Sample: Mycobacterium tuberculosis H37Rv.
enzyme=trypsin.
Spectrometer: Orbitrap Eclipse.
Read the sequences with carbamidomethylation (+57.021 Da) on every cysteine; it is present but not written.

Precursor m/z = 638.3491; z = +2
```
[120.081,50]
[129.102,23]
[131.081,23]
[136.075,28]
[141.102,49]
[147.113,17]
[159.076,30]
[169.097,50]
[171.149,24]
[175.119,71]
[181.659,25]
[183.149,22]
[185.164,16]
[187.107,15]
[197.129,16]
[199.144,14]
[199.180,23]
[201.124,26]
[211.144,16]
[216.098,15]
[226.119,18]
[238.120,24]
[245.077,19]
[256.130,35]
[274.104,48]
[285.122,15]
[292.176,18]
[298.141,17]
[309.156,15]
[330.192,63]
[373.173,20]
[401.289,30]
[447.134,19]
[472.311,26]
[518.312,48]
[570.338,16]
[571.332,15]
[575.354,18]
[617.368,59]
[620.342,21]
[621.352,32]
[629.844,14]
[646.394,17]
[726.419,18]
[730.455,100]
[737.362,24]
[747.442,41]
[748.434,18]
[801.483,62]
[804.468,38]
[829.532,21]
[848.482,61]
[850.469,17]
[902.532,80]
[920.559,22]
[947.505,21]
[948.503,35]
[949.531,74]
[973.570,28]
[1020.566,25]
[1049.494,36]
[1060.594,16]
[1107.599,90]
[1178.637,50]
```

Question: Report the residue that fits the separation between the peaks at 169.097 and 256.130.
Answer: Gap of 87.033 observed, consistent with residue mass 87.032 for serine (S).

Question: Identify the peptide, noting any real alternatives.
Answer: PASATTTASLVTR (99%)

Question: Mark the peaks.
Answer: 141.102 (a2+), 169.097 (b2+), 175.119 (y1+), 238.120 (b3-H2O+), 256.130 (b3+), 309.156 (b4-H2O+), 575.354 (y5+), 646.394 (y6+), 747.442 (y7+), 848.482 (y8+), 949.531 (y9+), 1020.566 (y10+), 1107.599 (y11+), 1178.637 (y12+)

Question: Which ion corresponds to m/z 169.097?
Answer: Peak at m/z 169.097, assigned b2+: the first 2 residues (PA), charge 1+.

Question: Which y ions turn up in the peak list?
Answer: y1, y5, y6, y7, y8, y9, y10, y11 and y12.

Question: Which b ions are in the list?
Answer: b2 and b3.

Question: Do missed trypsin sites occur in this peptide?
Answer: No, none.